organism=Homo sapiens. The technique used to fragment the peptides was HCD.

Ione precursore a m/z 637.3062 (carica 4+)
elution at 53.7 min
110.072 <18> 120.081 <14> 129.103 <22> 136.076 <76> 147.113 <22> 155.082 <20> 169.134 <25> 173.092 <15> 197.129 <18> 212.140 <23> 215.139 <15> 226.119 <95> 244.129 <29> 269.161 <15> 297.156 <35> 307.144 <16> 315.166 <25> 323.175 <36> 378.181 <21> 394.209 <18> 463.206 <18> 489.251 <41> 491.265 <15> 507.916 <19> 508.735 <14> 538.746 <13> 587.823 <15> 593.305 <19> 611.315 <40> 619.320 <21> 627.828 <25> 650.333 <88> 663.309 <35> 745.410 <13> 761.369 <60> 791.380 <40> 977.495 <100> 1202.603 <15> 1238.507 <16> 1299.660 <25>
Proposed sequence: (+43.01)-HPGQISAGYAPVLDC(+57.02)HTAHIAC(+57.02)K [high]
Modifications: carbamylation on the N-terminus, carbamidomethylation on C15 and carbamidomethylation on C22
Formula: C109H168N34O33S2
Mass error: +0.1 ppm
Matched intensity: 27%
Backbone bonds with an ion: 7 of 22
Taxon: Homo sapiens
Fragment ions: 147.113 is y1 | 307.144 is y2 | 378.181 is y3 | 491.265 is y4 | 761.369 is y13++ | 507.916 is y13+++ | 463.206 is b4 | 791.380 is b8 | 129.103 is y1-H2O | 110.072 is imm. H | 136.076 is imm. Y